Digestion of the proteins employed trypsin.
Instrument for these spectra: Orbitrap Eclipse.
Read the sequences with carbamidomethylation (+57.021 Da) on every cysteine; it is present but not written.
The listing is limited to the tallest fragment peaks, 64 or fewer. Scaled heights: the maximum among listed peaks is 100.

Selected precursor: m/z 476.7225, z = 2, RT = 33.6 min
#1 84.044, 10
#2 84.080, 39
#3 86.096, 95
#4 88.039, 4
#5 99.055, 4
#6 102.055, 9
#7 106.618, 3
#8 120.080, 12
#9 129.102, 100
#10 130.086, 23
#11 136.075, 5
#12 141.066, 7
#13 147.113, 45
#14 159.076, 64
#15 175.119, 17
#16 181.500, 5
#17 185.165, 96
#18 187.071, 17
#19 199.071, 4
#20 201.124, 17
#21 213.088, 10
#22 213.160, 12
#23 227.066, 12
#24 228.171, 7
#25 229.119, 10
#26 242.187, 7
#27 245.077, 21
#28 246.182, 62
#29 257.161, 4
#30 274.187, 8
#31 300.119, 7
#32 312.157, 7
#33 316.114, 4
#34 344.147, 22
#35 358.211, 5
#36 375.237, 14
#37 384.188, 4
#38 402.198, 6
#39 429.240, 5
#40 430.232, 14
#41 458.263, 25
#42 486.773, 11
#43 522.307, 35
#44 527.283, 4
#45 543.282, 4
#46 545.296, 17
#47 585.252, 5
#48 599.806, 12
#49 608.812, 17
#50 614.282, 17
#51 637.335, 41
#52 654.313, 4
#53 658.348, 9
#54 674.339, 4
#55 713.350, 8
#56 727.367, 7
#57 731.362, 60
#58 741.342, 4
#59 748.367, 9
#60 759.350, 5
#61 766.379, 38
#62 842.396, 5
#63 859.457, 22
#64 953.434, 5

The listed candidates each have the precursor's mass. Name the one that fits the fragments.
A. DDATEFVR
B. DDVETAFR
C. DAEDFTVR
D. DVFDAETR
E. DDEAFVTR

Choose C, DAEDFTVR.

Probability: 99%
Labelled peaks:
  84.04 imm. E-18
  88.04 a1
  102.06 imm. E
  120.08 imm. F
  159.08 a2
  175.12 y1
  187.07 b2
  257.16 y2-17
  274.19 y2
  316.11 b3
  358.21 y3-17
  375.24 y3
  522.31 y4
  637.34 y5
  748.37 y6-18
  766.38 y6
Probable co-eluting peptide: LVEDIKGESPDVK (3+), giving y1 147.11, b2 213.16, y2 246.18, y4 458.26, y5 545.30, y6 674.34, y7 731.36, y8 859.46